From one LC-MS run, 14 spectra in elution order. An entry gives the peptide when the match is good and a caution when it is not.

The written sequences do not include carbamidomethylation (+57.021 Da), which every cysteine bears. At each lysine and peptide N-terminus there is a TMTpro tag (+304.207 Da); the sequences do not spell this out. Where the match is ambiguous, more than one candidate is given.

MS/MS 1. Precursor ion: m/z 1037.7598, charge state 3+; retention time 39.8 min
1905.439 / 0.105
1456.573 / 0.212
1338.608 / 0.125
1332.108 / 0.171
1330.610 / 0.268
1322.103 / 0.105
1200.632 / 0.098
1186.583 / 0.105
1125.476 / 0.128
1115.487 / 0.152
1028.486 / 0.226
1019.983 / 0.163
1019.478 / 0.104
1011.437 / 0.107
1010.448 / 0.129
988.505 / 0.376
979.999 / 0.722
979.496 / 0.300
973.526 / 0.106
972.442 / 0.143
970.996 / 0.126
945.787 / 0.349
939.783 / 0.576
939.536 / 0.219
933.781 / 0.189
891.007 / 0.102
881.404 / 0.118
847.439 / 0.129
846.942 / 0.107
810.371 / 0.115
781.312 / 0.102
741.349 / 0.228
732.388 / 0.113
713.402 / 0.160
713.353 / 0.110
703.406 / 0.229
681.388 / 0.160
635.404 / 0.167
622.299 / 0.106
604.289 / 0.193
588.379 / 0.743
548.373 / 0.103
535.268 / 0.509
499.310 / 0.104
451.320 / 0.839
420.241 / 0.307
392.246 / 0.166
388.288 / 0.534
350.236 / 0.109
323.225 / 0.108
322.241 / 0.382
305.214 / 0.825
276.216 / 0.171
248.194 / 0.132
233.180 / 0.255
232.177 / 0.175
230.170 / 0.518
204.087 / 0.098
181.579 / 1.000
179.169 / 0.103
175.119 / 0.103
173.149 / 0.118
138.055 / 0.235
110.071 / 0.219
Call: DDS[Phospho]HS[Phospho]AEDS[Phospho]EDEKDDHK, very low
Peak annotations: y1 451.320; whole tag 305.214; y2 588.379; b2 535.268; b1 420.241; y3 703.406; b4-98 741.349; Imm-H 110.071; b3-98 604.289; a1 392.246; y6-18^2+ 681.388; y9-98^2+ M+1 847.439; y9-98^2+ 846.942

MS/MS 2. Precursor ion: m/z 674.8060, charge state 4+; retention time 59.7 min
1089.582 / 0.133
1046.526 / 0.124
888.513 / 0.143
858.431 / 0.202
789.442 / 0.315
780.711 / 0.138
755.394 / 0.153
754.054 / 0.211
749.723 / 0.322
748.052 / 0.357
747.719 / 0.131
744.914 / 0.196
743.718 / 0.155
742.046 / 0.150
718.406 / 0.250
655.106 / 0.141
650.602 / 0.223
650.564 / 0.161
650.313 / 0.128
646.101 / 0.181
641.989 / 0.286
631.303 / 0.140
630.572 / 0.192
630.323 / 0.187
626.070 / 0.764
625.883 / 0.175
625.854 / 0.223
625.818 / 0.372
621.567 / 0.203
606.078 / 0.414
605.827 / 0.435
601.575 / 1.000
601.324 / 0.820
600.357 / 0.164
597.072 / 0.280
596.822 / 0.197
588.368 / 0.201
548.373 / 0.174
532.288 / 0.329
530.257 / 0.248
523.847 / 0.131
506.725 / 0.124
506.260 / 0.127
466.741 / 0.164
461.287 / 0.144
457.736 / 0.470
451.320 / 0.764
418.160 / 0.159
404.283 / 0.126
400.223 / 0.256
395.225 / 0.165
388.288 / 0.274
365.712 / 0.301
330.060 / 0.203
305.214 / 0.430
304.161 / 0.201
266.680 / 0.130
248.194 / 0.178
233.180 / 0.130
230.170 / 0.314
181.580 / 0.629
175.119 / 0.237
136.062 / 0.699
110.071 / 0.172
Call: ARES[Phospho]S[Phospho]DS[Phospho]EDEYKK, moderate
Peak annotations: y1 451.320; whole tag 305.214; b4-98^2+ 365.712; y4^2+ 588.368; y7-98^2+ 744.914; precursor-98^4+ M+1 650.564; y3^2+ 523.847; b2^2+ 266.680; precursor-98^4+ 650.313; b6-98^2+ 506.725

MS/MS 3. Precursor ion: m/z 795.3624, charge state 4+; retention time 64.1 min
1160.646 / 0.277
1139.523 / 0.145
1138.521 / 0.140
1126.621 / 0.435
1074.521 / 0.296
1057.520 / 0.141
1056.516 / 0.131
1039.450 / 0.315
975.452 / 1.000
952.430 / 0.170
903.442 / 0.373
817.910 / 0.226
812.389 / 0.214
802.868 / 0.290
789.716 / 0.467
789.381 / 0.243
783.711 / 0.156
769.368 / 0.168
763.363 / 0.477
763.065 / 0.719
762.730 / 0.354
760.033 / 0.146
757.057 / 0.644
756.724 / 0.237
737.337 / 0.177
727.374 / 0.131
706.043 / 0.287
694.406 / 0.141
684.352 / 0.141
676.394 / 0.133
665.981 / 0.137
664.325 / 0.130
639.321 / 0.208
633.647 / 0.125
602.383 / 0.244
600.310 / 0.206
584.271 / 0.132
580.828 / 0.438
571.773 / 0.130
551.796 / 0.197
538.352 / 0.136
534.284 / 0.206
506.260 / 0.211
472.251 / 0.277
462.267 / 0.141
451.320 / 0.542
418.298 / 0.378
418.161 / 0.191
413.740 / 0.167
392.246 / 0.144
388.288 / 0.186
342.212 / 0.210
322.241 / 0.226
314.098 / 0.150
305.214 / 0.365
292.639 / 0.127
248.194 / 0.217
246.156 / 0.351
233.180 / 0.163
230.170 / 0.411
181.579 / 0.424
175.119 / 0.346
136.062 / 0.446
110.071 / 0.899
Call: NDSLS[Phospho]RSTVCIN[Deamidated]GNHVYM[Oxidation]EQPEAR, low; else NDSLS[Phospho]RSTVCINGN[Deamidated]HVYM[Oxidation]EQPEAR, very low
Peak annotations, taking the likeliest candidate: y8-64 975.452; Imm-H 110.071; b14-98^2+ 903.442; whole tag 305.214; y2 246.156; y1 175.119; y8 1039.450; y9-64 1074.521; y4 472.251; b12-98^2+ 817.910; y7-64 812.389; b2 534.284; y5 600.310; b14^2+ 952.430; y19^2+ 1139.523; y9 1138.521

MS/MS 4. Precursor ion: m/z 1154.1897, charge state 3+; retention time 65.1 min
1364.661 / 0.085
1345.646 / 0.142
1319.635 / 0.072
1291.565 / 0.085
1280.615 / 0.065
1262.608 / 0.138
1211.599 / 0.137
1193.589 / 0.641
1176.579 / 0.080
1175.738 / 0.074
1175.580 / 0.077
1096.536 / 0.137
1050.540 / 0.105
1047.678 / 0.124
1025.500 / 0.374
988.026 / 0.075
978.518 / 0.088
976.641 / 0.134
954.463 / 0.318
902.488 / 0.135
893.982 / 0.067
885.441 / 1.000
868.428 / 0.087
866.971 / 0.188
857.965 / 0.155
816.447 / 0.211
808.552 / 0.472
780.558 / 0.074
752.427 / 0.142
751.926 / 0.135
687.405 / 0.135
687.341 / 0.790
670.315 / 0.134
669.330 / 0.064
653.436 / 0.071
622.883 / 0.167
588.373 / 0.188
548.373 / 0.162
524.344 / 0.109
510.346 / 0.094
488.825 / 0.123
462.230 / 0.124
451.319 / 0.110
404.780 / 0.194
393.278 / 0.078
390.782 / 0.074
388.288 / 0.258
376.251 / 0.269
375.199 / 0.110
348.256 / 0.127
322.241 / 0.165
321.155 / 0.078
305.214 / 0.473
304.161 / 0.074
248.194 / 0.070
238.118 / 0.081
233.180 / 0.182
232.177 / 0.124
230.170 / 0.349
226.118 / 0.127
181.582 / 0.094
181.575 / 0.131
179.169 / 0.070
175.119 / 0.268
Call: AKPAAQS[Phospho]EEETATS[Phospho]PAAS[Phospho]PTPQSAER, low; else AKPAAQS[Phospho]EEETAT[Phospho]SPAAS[Phospho]PTPQSAER, very low
The doubt is over which residue is modified.
From protein: Eukaryotic translation initiation factor 3 subunit B (Eif3b, Q8JZQ9)
Peak annotations, taking the likeliest candidate: y8 885.441; y6 687.341; y12-98 1193.589; whole tag 305.214; b2 808.552; y10-98 1025.500; y9-98 954.463; b1 376.251; y1 175.119; b10-98^2+ 816.447; b2^2+ 404.780; b11-98^2+ 866.971; b6^2+ 588.373; b7-98^2+ 622.883; b9-98^2+ M+1 752.427; y11-98 1096.536; b8-98^2+ 687.405; b9-98^2+ 751.926; b12-98^2+ 902.488; y6-17 670.315; b4 976.641; int. PQ 226.118; a1 348.256; y4 462.230; b5 1047.678; b4^2+ 488.825; y3 375.199; b5^2+ 524.344; y12 1291.565; y2 304.161; a2 780.558; b6 1175.738; y6-18 669.330

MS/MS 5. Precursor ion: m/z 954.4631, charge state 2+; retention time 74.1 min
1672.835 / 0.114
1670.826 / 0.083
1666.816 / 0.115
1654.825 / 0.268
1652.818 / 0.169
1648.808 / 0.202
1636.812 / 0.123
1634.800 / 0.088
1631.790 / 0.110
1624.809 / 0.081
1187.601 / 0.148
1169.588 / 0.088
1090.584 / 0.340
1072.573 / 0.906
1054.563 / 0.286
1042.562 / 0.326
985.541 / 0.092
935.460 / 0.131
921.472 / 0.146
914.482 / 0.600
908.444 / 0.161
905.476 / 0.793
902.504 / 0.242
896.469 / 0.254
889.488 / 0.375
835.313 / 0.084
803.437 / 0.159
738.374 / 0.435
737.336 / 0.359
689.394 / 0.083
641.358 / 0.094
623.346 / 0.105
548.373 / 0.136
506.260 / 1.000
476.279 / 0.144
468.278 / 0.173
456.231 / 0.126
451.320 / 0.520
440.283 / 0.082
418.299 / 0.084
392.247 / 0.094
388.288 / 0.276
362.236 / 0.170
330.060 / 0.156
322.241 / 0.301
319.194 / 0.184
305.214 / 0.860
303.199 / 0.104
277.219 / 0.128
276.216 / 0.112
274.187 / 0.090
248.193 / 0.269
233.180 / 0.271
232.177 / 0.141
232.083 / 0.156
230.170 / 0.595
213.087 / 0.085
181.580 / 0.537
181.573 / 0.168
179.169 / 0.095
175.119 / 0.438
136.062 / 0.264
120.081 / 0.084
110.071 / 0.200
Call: GNFN[Deamidated]S[Phospho]TVNNTVTVR, high
From protein: Dedicator of cytokinesis protein 10 (Dock10, Q8BZN6)
Peak annotations: y10-98 1072.573; whole tag 305.214; precursor-98^2+ 905.476; y1 175.119; b4 738.374; y8 902.504; b1 362.236; b6-98 908.444; y7 803.437; y11-98 1187.601; b2 476.279; b3 623.346; y9-18 985.541; y2 274.187; Imm-F 120.081; y6 689.394

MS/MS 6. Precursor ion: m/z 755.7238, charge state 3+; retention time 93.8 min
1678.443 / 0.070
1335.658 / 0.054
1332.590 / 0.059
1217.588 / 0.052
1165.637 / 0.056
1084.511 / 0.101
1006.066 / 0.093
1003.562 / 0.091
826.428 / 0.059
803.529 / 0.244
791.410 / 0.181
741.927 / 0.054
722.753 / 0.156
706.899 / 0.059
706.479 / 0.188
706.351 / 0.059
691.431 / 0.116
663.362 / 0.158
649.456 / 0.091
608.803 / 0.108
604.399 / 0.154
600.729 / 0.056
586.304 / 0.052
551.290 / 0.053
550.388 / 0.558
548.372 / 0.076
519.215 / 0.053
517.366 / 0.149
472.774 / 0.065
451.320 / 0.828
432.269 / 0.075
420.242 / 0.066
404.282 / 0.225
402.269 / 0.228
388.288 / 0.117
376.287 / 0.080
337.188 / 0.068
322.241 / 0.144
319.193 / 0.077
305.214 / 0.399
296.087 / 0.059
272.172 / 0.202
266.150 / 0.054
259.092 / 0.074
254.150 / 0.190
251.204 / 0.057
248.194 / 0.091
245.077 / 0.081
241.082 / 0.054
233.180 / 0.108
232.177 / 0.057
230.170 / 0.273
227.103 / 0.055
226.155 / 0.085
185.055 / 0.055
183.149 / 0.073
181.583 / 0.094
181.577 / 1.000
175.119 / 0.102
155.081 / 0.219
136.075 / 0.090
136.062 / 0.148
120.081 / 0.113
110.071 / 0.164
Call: VLSST[Phospho]SEEDEPGVVK picked at isotope +1, low; else VLSSTS[Phospho]EEDEPGVVK picked at isotope +1, low
The doubt is over which residue is modified.
From protein: Nuclear receptor coactivator 7 (Ncoa7, Q6DFV7)
Peak annotations, taking the likeliest candidate: y1 451.320; y2 550.388; whole tag 305.214; y5 803.529; y5^2+ 402.269; b1 404.282; int. PGV 254.150; y4 706.479; b3 604.399; b2 517.366; b4 691.431; y3 649.456; a1 376.287; b9 1332.590

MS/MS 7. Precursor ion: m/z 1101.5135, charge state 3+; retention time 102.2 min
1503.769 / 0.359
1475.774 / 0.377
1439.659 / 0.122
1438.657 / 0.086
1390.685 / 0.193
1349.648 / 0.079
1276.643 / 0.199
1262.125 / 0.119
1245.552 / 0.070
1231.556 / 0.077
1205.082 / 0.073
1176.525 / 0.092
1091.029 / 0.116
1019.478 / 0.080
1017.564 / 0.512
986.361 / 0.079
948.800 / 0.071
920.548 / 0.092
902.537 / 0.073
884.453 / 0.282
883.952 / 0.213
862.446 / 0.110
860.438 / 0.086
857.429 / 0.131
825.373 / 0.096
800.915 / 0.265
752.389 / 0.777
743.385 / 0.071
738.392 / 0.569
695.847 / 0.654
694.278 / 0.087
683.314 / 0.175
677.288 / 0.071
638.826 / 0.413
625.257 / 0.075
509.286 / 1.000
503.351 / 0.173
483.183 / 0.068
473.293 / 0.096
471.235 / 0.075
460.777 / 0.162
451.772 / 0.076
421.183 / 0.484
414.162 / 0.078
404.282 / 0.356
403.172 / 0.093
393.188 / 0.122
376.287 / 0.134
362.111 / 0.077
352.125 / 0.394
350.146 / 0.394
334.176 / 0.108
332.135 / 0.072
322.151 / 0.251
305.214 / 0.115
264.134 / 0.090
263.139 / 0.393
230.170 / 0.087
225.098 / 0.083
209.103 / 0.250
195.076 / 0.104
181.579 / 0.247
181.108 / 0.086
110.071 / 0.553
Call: VVGGREN[Deamidated]GS[Phospho]DNLPPSPGSGDQTLPDHAPF, moderate
Peak annotations: b7^2+ 509.286; Imm-H 110.071; b7 1017.564; int. PDHA 421.183; int. PDH 350.146; y2 263.139; b1 404.282; b15-98^2+ M+1 884.453; b15-98^2+ 883.952; y6 683.314; b2 503.351; a1 376.287; y14 M+1 1439.659; whole tag 305.214; y3 334.176; y14 1438.657; int. PGSGD 414.162; b6^2+ 451.772; y4 471.235; b22-98^2+ 1205.082; b6 902.537; b12-98^2+ 743.385; b22-17^2+ 1245.552

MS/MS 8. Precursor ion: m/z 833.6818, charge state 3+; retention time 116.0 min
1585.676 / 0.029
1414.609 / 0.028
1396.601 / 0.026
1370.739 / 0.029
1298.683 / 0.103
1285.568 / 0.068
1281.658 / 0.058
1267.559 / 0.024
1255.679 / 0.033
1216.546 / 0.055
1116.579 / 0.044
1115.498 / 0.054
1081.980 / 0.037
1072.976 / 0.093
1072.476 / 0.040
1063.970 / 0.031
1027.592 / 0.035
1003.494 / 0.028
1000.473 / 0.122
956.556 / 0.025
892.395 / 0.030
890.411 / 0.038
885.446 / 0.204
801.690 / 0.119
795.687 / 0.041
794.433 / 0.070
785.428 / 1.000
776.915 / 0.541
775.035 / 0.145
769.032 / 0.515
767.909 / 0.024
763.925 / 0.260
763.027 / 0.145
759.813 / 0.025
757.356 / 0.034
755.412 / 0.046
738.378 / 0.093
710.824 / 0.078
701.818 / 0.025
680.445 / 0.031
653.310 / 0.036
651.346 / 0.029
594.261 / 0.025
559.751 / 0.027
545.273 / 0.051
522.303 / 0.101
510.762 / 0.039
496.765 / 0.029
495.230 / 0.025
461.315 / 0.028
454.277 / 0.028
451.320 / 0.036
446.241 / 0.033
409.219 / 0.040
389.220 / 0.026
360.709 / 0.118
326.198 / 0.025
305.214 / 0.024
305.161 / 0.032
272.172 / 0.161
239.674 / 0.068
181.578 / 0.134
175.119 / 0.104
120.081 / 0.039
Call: RWS[Phospho]GNES[Phospho]TDDFSELSFR picked at isotope +2, moderate; else RWS[Phospho]GN[Deamidated]ES[Phospho]TDDFSELSFR picked at isotope +1, very low
The extra dalton could be deamidation or an isotope peak.
Peak annotations, taking the likeliest candidate: y7 885.446; y8 1000.473; y1 175.119; y4 522.303; y6 738.378; y11-98 1285.568; y10 1216.546; y9 1115.498; y3 409.219; Imm-F 120.081; y2-17 305.161; y14-98 1585.676; y5 651.346; b1 461.315; y12-98 1414.609; whole tag 305.214

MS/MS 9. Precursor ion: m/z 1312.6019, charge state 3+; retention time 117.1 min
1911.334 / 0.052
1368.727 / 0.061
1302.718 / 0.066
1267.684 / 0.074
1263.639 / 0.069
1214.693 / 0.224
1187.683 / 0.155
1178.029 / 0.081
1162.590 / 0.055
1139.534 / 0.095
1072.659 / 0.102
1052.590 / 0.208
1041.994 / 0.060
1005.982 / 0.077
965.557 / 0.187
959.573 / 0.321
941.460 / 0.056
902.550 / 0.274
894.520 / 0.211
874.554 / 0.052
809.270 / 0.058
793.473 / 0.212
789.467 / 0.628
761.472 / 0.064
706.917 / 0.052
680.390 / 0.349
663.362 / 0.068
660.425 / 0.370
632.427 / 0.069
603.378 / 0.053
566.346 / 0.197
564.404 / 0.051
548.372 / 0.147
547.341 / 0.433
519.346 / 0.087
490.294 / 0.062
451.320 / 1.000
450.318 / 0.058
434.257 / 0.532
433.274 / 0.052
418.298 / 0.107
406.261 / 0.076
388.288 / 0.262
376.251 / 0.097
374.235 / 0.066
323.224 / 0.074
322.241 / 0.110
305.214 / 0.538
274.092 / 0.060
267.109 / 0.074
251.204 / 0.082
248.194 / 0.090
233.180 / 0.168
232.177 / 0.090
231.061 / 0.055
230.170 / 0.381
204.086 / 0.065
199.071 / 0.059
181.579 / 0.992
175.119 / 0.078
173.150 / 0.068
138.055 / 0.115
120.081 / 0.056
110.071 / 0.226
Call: ELLELGIDN[Deamidated]EDS[Phospho]EHENDDDTSQSATLNDK, low; else ELLELGIDNEDS[Phospho]EHENDDDTSQSATLNDK picked at isotope +1, very low
The extra dalton could be deamidation or an isotope peak.
From protein: E3 ubiquitin-protein ligase UBR5 (Ubr5, Q80TP3)
Peak annotations, taking the likeliest candidate: y1 451.320; b4 789.467; whole tag 305.214; b1 434.257; b2 547.341; b3 660.425; y3 680.390; b6 959.573; b5 902.550; Imm-H 110.071; y4 793.473; y5 894.520; y7 1052.590; y2 566.346; y6 965.557; b8 1187.683; b7 1072.659; a2 519.346; b18-98^2+ 1178.029; b15-98^2+ 1005.982; a1 406.261; int. EH 267.109; y9 1267.684; a3 632.427; y3-17 663.362; b9 1302.718; a4 761.472; y10 1368.727; b14-98^2+ 941.460; int. DN[Deamidated] 231.061; a5 874.554

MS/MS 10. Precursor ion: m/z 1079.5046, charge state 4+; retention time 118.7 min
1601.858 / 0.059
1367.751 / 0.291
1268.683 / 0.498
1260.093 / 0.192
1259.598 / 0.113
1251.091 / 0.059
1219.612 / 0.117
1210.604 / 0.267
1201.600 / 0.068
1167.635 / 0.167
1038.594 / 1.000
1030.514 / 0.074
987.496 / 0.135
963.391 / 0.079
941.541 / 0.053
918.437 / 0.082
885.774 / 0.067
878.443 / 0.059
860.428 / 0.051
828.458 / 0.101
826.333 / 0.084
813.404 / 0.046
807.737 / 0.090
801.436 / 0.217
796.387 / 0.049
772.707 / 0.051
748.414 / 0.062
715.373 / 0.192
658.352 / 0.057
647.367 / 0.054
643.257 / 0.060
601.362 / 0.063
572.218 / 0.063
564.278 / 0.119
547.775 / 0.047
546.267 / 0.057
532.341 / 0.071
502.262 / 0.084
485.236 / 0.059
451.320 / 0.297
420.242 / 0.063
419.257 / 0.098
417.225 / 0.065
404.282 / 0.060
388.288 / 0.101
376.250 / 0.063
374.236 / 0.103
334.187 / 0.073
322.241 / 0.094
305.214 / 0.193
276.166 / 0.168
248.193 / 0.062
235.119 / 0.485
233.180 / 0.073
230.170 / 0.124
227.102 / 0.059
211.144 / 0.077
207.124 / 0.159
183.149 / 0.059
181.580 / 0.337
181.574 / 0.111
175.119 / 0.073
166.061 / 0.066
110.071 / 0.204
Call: NIS[Phospho]AGS[Phospho]LGS[Phospho]LLGHHHAQGTESDPHVTEPLIGGVPETR, very low; else NIS[Phospho]AGS[Phospho]LGSLLGHHHAQGTES[Phospho]DPHVTEPLIGGVPETR, very low; else NIS[Phospho]AGSLGS[Phospho]LLGHHHAQGTES[Phospho]DPHVTEPLIGGVPETR, very low; else NIS[Phospho]AGS[Phospho]LGSLLGHHHAQGT[Phospho]ESDPHVTEPLIGGVPETR, very low
The doubt is over which residue is modified.
Peak annotations, taking the likeliest candidate: y10 1038.594; y12 1268.683; int. PH 235.119; y13 1367.751; y15^2+ 801.436; Imm-H 110.071; whole tag 305.214; y7 715.373; y2 276.166; y11 1167.635; int. PH-28 207.124; int. PHVTE 564.278; y8 828.458; b1 419.257; y4 502.262; int. PL 211.144; int. PHV 334.187; y1 175.119; b2 532.341; b3-98 601.362; int. PL-28 183.149; y4-17 485.236; int. EP 227.102; y15 1601.858; y6 658.352; y9 941.541

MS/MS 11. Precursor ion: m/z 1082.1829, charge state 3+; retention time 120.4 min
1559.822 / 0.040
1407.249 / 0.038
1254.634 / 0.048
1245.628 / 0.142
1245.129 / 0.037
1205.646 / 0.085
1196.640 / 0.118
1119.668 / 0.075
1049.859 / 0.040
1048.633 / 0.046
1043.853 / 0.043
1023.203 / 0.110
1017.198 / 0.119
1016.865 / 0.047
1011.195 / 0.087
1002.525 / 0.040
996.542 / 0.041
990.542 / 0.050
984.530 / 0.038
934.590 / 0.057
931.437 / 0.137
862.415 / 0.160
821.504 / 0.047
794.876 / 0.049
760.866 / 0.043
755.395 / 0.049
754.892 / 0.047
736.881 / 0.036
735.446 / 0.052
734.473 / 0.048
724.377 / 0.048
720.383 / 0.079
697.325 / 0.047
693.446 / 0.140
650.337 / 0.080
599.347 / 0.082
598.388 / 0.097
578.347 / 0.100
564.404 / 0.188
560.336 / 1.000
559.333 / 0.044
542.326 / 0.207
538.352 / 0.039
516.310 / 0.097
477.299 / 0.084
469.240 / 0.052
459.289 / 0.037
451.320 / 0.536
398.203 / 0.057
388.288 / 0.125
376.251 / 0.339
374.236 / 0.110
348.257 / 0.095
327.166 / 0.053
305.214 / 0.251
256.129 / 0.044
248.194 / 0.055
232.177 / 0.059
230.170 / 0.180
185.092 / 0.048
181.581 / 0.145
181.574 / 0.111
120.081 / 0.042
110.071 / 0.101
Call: ATT[Phospho]PPNQGRPDS[Phospho]PVY[Phospho]ANLQELK, very low
Peak annotations: y7^2+ 560.336; y1 451.320; b1 376.251; whole tag 305.214; y2 564.404; y3 693.446; y6-17^2+ 516.310; a1 348.257; b2 477.299; int. PPNQGR 650.337; y7 1119.668; y5 934.590; b12-98^2+ 794.876; y4 821.504; y6 1048.633; b7-98 996.542; y19-98^2+ 1245.129; b2-18 459.289

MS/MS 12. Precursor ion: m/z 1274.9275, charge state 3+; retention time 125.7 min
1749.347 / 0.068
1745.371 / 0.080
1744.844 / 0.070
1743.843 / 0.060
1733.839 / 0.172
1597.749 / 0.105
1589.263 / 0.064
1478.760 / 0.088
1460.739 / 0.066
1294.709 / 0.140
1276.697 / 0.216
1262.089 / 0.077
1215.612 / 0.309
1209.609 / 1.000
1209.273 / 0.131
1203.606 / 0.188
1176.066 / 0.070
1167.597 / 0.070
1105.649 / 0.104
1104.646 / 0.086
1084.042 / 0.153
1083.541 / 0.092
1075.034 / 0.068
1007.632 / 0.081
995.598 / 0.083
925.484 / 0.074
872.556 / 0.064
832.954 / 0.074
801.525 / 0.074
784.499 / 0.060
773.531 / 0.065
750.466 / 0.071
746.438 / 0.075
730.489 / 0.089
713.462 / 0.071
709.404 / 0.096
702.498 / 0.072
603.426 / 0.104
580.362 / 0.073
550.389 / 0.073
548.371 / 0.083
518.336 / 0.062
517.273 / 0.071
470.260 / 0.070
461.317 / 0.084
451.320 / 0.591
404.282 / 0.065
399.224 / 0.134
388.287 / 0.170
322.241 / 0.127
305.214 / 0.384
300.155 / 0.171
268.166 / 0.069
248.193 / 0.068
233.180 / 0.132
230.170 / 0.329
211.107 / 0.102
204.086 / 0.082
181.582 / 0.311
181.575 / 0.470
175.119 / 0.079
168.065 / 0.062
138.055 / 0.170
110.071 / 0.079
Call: RGLVAAYS[Phospho]GDS[Phospho]DNEEELVERLESEEEK picked at isotope +1, high
From protein: RNA-binding protein 5 (Rbm5, Q91YE7)
Peak annotations: y1 451.320; whole tag 305.214; b10-98 1276.697; y15^2+ M+1 1084.042; b8-98 M+1 1105.649; a3 603.426; y3 709.404; y15^2+ 1083.541; b4 730.489; b8-98 1104.646; b1 461.317; y11^2+ 832.954; b5 801.525; y5 925.484; y2 580.362; a4 702.498; b4-17 713.462; y7 1167.597; y15-17^2+ 1075.034; a5 773.531; b6 872.556; b2 518.336; b5-17 784.499

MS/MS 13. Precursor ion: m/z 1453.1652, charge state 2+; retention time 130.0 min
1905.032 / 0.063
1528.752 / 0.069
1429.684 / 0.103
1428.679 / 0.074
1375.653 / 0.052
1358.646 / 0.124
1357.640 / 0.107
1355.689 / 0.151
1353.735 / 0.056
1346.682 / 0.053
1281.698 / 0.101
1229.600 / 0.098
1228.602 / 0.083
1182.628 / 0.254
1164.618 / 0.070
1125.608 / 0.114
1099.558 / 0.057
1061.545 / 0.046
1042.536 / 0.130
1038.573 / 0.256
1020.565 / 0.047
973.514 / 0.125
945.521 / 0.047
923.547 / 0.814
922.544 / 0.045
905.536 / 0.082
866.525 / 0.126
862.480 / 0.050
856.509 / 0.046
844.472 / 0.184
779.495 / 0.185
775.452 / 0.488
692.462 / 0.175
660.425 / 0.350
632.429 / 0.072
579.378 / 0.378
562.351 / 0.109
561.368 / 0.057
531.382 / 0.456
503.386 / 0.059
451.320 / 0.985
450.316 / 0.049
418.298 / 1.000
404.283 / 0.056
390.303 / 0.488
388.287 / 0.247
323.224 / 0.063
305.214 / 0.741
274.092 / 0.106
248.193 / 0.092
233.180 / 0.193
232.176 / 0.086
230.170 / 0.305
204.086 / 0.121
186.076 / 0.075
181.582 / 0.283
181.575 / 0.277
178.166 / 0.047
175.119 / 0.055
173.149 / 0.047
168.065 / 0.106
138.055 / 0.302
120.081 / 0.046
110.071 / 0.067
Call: LLEDSES[Phospho]GEEAVGS[Phospho]N[Deamidated]GSSLQK, high
Peak annotations: b1 418.298; y1 451.320; y6 923.547; whole tag 305.214; a1 390.303; b4 775.452; b2 531.382; y2 579.378; b3 660.425; y7 1038.573; y4 779.495; b5-18 844.472; y3 692.462; y5 866.525; b6-18 973.514; y2-17 562.351; y6-18 905.536; a3 632.429; y9-98 1164.618; a2 503.386; y2-18 561.368; b10-98 1375.653; b5 862.480; y7-18 1020.565

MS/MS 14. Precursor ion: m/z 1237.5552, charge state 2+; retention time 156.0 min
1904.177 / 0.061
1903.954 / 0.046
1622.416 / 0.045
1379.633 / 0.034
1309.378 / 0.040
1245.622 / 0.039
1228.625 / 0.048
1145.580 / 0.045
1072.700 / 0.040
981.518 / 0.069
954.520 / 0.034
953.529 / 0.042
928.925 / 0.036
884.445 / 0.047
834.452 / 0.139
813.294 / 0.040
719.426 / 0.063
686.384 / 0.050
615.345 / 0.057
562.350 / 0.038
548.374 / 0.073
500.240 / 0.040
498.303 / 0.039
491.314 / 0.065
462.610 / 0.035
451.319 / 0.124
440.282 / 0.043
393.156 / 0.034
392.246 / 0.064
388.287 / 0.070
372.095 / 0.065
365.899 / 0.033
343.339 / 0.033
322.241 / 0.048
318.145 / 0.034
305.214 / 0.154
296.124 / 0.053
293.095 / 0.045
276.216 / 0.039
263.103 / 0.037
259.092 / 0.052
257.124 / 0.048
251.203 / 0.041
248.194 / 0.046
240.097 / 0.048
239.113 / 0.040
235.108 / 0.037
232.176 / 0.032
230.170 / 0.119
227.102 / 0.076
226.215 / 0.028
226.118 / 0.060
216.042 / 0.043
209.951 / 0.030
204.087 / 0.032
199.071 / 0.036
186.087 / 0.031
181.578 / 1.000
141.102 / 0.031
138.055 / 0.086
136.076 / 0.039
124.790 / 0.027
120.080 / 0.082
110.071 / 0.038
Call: SVLDDFYTAT[Phospho]EGQYQQQP, moderate; else SVLDDFYTATEGQY[Phospho]QQQP, very low; else SVLDDFYT[Phospho]ATEGQYQQQP, very low; else SVLDDFY[Phospho]TATEGQYQQQP, very low
The doubt is over which residue is modified.
From protein: Tyrosine-protein kinase Lyn (Lyn, P25911)
Peak annotations, taking the likeliest candidate: whole tag 305.214; b5 834.452; Imm-F 120.080; y2-17 227.102; b6 981.518; b2 491.314; b1 392.246; b4 719.426; y2-18 226.118; a6 953.529; y4 500.240; b8 1245.622; Imm-Y 136.076

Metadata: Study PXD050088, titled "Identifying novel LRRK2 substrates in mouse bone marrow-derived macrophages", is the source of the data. Sample: Mus musculus. The sample: material: bone marrow-derived macrophages. Enzymatic digestion was performed using trypsin. Data were collected with HCD fragmentation on Orbitrap Eclipse.